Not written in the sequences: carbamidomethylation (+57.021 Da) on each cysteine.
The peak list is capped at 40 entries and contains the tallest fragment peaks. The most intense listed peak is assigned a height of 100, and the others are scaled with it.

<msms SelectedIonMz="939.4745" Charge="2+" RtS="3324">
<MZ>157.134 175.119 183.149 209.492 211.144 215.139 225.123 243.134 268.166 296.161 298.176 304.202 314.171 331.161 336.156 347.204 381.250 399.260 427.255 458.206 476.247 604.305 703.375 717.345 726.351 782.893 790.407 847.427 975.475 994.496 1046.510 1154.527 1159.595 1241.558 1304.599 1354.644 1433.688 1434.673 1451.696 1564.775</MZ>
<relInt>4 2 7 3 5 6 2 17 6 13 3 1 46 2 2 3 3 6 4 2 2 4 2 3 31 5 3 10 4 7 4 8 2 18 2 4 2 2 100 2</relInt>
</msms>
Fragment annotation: y(1) +R = 175.119 | y(3) +AT = 347.204 | y(4) +E = 476.247 | y(5) +Q = 604.305 | y(6) +V = 703.375 | y(7) +S = 790.407 | y(8) +G = 847.427 | y(9) +F = 994.496 | y(10) +C = 1154.527 | y(11) +S = 1241.558 | y(12) +L = 1354.644 | y(13) +P = 1451.696 | y(13) 2+ = 726.351 | y(14) +I = 1564.775 | y(14) 2+ = 782.893 | b(2) +EL = 243.134 | b(3) +A = 314.171 | b(4) +I = 427.255 | y(13)-H2O = 1433.688 | y(13)-NH3 = 1434.673 | y(13)-H2O 2+ = 717.345 | b(2)-H2O = 225.123 | b(3)-H2O = 296.161 | a(2) = 215.139 | a(4) = 399.260 | int. IP-CO = 183.149 | int. IP = 211.144 | int. PLS = 298.176 | int. PLSC = 458.206
Putative peptide: ELAIPLSCFGSVQEATR
Confidence: 99%
Modified residues: only the fixed ones
Molecular formula: C81H132N22O27S
Intensity explained: 91%
Bond coverage: 14 of 16
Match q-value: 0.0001
Protein: dTDP-4-dehydrorhamnose reductase (rfbD, P72621)
Protein positions: 4-20
Protein's organism: Synechocystis sp.
Neutral mass: 1876.934 Da

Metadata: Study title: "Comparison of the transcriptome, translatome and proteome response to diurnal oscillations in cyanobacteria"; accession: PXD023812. Organism(s): Synechocystis sp. PCC 6803 substr. GT-I. Experimental condition: strain: PCC 6803 substrain GT-I; material: cells; medium: BG-11; setting: turbidostat photobioreactor, artificial day-night light regime, 7% CO2. The proteins underwent trypsin digestion. Acquisition details: instrument Q Exactive HF, fragmentation HCD.